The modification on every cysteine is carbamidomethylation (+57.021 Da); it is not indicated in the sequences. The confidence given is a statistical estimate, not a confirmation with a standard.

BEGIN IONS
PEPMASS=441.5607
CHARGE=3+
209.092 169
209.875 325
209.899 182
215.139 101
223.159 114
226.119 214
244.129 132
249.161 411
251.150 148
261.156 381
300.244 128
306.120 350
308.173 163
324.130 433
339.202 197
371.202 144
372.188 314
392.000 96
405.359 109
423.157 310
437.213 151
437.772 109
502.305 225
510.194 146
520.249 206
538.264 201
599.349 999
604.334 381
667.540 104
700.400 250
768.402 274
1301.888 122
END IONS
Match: DAEGHLTPLQNK
Chance of being right: 0.99
Mods: none
Chemical formula: C56H91N17O20
Calculated monoisotopic mass: 1321.6626 Da
Explained intensity: 56%
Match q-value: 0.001
Precursor neutral mass: 1321.660 Da
Stretches of unproven order: A2-H5, L9-Q10, N11-K12
Ions assigned: y2-NH3 (244.13); y2 (261.16); EGH-H2O internal (306.12); GHL internal (308.17); EGH internal (324.13); PLQ internal (339.20); y3-H2O (371.20); y3-NH3 (372.19); EGHL internal (437.21); y4 (502.31); b5 (510.19); y5 (599.35); y11^2 (604.33); y6 (700.40)

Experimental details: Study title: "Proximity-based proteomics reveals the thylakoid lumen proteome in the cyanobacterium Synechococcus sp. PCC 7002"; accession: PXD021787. Species listed for the study: Synechococcus sp. and Picosynechococcus sp. PCC 7002. APEX2 proximity labelling was used to map the thylakoid lumen proteome of the cyanobacterium Synechococcus sp. PCC 7002. Biotinylated proteins from cells expressing lumen-targeted PsbU-APEX2 were compared with those from cells expressing cytoplasmic GFP-APEX2 (two independent samples each) by label-free proteomics. Sample details: strain: PCC 7002; material: cells; medium: A+ medium, 37 °C, continuous light; treatment: biotin-phenol 2.5 mM 30 min then H2O2 10 mM 1 min (APEX2 labelling); extract: streptavidin enrichment of biotinylated proteins, on-bead trypsin digest. The proteins had been digested by trypsin. Note that the instrument was Q Exactive HF-X. Peaks come from MaxQuant's processed lists, in which most multiply charged fragments are given as 1+.